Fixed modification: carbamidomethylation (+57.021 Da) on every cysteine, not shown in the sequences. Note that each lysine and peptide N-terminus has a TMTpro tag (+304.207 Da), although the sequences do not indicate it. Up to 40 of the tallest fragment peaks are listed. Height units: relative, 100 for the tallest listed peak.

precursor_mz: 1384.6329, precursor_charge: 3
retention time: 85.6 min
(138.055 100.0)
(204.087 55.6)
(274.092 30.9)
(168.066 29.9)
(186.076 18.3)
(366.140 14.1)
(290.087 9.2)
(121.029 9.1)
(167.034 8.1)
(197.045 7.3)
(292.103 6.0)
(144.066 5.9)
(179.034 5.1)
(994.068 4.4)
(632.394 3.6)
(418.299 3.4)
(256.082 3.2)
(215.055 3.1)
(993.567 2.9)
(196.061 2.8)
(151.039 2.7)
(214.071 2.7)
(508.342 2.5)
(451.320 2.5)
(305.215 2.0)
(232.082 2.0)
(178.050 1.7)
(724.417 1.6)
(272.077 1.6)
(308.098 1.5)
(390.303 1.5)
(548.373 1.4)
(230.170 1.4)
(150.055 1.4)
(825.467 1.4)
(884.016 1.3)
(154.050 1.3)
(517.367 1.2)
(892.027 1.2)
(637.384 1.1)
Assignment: IVDVNLTSEGK with an N-glycan of about 2368 Da, composition not settled, taking the precursor as the M+1 isotope peak
P(correct): 90%
Measured neutral mass: 4150.877 Da
Explained peaks: 138.055 HexNAc fragment oxonium | 144.066 HexNAc fragment oxonium | 168.066 HexNAc-2H2O oxonium | 186.076 HexNAc-H2O oxonium | 204.087 HexNAc oxonium | 274.092 NeuAc-H2O oxonium | 292.103 NeuAc oxonium | 305.215 tag ion | 366.140 HexHexNAc oxonium | 390.303 a1 | 418.299 b1 | 451.320 y1 | 508.342 y2 | 517.367 b2 | 632.394 b3 | 637.384 y3 | 724.417 y4 | 825.467 y5 | 892.027 Y0²⁺ | 993.567 Y1²⁺ | 994.068 Y1²⁺ 13C

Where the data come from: Sample: Mus musculus. The sample: run type: fraction series; material: leukemia cells from xenograft; health: CRLF2-rearranged Ph-like B-cell acute lymphoblastic leukemia; treatment: ruxolitinib in vivo; extract: TiO2 phosphopeptide enrichment; mixed channels: ruxolitinib 0, 3, 7, 28, 56 days in two xenograft models; fraction: 18. The peptides result from digestion with trypsin. For these measurements the instrument was Q Exactive HF and fragmentation was done by HCD.